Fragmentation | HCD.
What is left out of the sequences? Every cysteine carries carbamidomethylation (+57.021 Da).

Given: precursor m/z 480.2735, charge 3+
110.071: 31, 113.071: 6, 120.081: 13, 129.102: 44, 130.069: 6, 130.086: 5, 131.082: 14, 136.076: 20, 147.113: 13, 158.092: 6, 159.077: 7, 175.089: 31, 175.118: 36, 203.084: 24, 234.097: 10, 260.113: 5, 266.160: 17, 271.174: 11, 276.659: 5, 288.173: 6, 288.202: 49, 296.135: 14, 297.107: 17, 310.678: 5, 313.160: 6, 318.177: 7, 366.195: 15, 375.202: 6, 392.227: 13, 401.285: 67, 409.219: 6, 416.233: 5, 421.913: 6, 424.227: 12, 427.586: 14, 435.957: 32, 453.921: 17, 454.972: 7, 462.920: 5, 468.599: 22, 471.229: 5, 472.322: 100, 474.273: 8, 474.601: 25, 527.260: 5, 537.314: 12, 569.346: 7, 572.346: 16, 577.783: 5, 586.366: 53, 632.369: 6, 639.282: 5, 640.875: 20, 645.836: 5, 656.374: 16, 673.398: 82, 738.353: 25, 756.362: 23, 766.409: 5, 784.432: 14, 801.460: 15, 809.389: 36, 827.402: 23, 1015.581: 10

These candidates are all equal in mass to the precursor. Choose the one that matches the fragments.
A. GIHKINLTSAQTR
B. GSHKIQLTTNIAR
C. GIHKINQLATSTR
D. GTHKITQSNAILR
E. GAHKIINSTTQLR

GTHKITQSNAILR (D). Count of matched b and y ions: 1 for A, 1 for B, 1 for C, 15 for D and 2 for E.

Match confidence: very high
Fragment annotation: y1+ = 175.118 | y2+ = 288.202 | y3+ = 401.285 | y4+ = 472.322 | y5+ = 586.366 | y6+ = 673.398 | y7+ = 801.460 | y9+ = 1015.581 | y10++ = 572.346 | y11++ = 640.875 | y11+++ = 427.586 | b2+ = 159.077 | b3+ = 296.135 | b4+ = 424.227 | b5+ = 537.314 | b7+ = 766.409 | y1-NH3+ = 158.092 | y2-NH3+ = 271.174 | y5-NH3+ = 569.346 | y6-NH3+ = 656.374 | y7-NH3+ = 784.432 | y7-H2O++ = 392.227 | y11-NH3++ = 632.369 | b6-H2O++ = 310.678 | b7-NH3++ = 375.202 | a2+ = 131.082 | p-H2O+++ = 474.273 | p-NH3+++ = 474.601 | HK internal = 266.160 | imm H = 110.071